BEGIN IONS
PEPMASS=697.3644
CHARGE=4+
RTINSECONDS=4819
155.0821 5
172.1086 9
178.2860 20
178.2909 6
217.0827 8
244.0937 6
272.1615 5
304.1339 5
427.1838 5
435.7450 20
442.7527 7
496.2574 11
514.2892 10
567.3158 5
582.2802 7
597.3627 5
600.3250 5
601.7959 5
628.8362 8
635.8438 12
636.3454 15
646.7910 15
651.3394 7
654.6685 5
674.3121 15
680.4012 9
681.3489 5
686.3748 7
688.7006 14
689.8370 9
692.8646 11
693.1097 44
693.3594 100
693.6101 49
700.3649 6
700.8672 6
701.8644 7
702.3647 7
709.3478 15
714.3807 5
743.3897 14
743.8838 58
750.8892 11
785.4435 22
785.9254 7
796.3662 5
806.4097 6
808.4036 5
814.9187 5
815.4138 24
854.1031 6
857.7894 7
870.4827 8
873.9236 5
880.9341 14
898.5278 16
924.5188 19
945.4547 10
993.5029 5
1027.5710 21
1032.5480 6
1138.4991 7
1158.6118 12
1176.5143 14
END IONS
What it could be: no peptide assigned

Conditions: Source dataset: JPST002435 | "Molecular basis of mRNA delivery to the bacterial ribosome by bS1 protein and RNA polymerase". Sample origin: Escherichia coli. Sample conditions: fraction: peptide SEC fraction 7. Protein digestion was performed with trypsin. Instrument and fragmentation method: Orbitrap Fusion Lumos, HCD.